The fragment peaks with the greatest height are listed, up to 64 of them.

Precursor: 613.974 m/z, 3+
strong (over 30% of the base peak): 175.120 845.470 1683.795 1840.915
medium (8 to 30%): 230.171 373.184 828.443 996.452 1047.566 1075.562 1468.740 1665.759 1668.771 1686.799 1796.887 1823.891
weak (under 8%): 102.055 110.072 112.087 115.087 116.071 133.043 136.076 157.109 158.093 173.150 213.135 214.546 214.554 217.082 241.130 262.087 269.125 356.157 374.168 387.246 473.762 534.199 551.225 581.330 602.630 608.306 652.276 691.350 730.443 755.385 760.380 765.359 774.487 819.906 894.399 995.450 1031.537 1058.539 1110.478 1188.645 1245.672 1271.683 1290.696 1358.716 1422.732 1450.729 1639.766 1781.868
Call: RTDK[TMT6plex]DTEITC[Carbamidomethyl]SER 0.99
Modifications: a TMT 6/10/11-plex tag on K4 and carbamidomethylation on C10
Formula: C70[13C]4H127N22[15N]O29S
Monoisotopic mass: 1838.8995 Da
Explained intensity: 43%
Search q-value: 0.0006
Protein match: Epithelial cell adhesion molecule (EPCAM, P16422)
Position in protein: 126-138
Neutral mass: 1838.900 Da
Order not fixed by the main ion series: R1-D3, C10-E12
Fragment assignments: 175.120 y1, 551.225 y4, 652.276 y5, 765.359 y6, 894.399 y7, 995.450 y8, 1110.478 y9, 373.184 b3, 730.443 b4, 845.470 b5, 473.762 b6^2+, 1075.562 b7, 1188.645 b8, 157.109 y1-H2O, 158.093 y1-NH3, 374.168 y3-NH3, 534.199 y4-NH3, 241.130 b2-NH3, 356.157 b3-NH3, 828.443 b5-NH3, 1058.539 b7-NH3, 1271.683 b9-H2O, 1047.566 a7, 608.306 prec-NH3^3+, 217.082 internal-TD, 262.087 internal-TC[Carbamidomethyl], 102.055 Imm-E, 112.087 Imm-R-NH3, 133.043 Imm-C(cam), 230.171 intact tag

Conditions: Species: Homo sapiens. Sample details: strain: iPSC line with NKX2-1 GFP and SFTPC tdTomato reporters; material: iPSC-derived alveolar epithelial type 2 cells; genotype: doxycycline-inducible KRAS G12D in AAVS1; extract: whole proteome; tmt mix: doxycycline vs vehicle. Digestion: trypsin. MS instrument: Q Exactive HF-X. Processing: isotope clusters collapsed and converted to charge 1; other peaks left as measured.